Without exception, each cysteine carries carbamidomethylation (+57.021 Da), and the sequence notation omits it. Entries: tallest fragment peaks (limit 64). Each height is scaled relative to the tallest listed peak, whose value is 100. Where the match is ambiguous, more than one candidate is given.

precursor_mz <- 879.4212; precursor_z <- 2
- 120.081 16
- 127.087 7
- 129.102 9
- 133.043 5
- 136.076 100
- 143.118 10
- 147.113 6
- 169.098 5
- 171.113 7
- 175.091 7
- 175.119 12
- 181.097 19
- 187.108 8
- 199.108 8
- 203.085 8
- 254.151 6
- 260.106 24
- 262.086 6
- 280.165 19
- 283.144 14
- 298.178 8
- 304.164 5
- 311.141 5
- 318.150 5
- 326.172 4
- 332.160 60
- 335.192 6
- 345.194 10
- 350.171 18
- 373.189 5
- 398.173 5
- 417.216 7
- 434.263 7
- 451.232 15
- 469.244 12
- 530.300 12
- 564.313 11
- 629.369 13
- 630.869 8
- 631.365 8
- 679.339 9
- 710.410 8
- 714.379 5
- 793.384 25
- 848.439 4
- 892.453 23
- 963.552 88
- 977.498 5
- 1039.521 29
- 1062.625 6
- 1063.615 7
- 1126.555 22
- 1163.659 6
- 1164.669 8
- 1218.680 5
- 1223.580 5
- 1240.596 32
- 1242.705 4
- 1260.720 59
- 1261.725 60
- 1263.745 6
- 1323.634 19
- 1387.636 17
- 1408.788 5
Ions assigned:
- 793.384: y(6)
- 260.106: b(3)
- 120.081: immonium F
- 451.232: y(3)
- 175.119: y(1)
- 564.313: y(4)
- 345.194: a(4)
- 679.339: y(5)
- 203.085: b(2)
- 175.091: a(2)
- 304.164: y(2)
- 373.189: b(4)
Suggested sequence: AMGIMNSFLNDIFER
Assignment confidence: probable
Formula: C77H120N20O23S2
Calculated monoisotopic mass: 1756.8277 Da
Precursor mass error: +0.1 ppm
Intensity explained: 15%
Cleavages seen: 9 of 14
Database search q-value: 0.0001
Observed mass: 1756.828 Da
Order not shown by the fragments: A1-M2, M5-L9

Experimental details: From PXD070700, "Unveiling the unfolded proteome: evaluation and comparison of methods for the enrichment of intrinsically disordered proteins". The sample was prepared from Homo sapiens. Sample conditions: strain: MDA-MB-231; material: cells; health: breast adenocarcinoma; medium: DMEM with 10% fetal bovine serum. The digesting enzyme was trypsin. Peptides were fragmented with HCD and the spectra were recorded on Orbitrap Exploris 240.